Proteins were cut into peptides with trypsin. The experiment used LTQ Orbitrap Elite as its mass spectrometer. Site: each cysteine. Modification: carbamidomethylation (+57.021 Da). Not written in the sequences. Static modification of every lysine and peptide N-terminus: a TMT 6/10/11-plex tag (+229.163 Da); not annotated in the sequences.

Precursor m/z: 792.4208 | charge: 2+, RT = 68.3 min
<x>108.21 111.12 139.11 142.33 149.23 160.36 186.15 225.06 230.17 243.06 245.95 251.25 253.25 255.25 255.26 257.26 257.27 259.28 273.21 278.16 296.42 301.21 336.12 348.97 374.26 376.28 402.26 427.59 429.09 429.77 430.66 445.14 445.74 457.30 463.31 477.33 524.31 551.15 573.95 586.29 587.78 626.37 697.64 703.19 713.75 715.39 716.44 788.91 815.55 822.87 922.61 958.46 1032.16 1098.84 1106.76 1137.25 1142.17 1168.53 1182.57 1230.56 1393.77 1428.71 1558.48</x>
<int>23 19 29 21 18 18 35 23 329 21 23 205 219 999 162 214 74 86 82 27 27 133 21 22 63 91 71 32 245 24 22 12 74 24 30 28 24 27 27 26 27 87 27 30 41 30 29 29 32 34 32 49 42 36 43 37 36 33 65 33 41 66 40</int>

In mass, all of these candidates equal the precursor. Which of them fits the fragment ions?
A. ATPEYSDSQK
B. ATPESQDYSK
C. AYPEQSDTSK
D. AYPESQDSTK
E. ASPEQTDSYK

ATPESQDYSK (B). For the b and y ions, the match counts are 4 for A, 8 for B, 3 for C, 3 for D and 4 for E.

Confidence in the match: secure, 99%
Peak identities: {"whole tag": 230.17, "a1": 273.21, "b1": 301.21, "a2": 374.26, "y1": 376.28, "b2": 402.26, "y2": 463.31, "y3": 626.37, "b5": 715.39, "b7": 958.46, "y8": 1182.57}